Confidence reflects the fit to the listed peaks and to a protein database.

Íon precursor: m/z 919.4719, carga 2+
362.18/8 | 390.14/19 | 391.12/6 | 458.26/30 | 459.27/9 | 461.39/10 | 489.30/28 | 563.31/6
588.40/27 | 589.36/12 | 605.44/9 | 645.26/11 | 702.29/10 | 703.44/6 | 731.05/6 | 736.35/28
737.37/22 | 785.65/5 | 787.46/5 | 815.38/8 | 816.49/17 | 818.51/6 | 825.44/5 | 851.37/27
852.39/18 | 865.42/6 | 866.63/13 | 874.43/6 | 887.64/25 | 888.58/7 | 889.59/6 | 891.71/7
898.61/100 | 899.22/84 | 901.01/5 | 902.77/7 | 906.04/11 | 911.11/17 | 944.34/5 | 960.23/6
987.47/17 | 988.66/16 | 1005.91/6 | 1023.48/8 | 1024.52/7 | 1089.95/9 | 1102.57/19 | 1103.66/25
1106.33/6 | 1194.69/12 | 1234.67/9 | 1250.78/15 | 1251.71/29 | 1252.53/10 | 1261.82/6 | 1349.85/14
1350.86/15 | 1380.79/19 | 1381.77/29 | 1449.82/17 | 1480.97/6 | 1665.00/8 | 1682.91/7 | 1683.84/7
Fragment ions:
* 458.26 = y4
* 736.35 = y6
* 851.37 = y7
* 1023.48 = y9
* 1250.78 = y12
* 1349.85 = y13
* 390.14 = b1
* 489.30 = b2
* 588.40 = b3
* 645.26 = b4
* 702.29 = b5
* 815.38 = b6
* 987.47 = b8
* 1102.57 = b9
* 1380.79 = b11
* 362.18 = a1
* 461.39 = a2
* 787.46 = a6
* 391.12 = b1+i
* 459.27 = y4+i
* 589.36 = b3+i
* 703.44 = b5+i
* 852.39 = y7+i
Peptide call: [TMT6plex]-C[Carbamidomethyl]VVGGIGDDYDVAIR
Certainty: 99%
Not ruled out: -
Modified residues: a TMT 6/10/11-plex tag on the N-terminus and carbamidomethylation on C1; Molecular formula: C76[13C]4H129N20[15N]O26S; Monoisotopic mass: 1836.9243 Da; Share of listed intensity explained: 37%; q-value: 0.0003; Protein match: Cullin-associated NEDD8-dissociated protein 1 (PAPYR_1660, A0ABQ8UUC3); Protein's organism: Paratrimastix pyriformis; Neutral mass: 1836.929 Da; Stretches of unproven order: G7-D8, Y10-D11, V12-R15

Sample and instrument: The origin of the sample is Paratrimastix pyriformis. Conditions of this sample: material: cells; tmt channels: differential centrifugation subcellular fractions (LOPIT). Proteolysis: trypsin. The mass spectrometer used was Orbitrap Fusion, with CID as the fragmentation method. Low-resolution MS/MS; allow 0.5 m/z on fragment masses.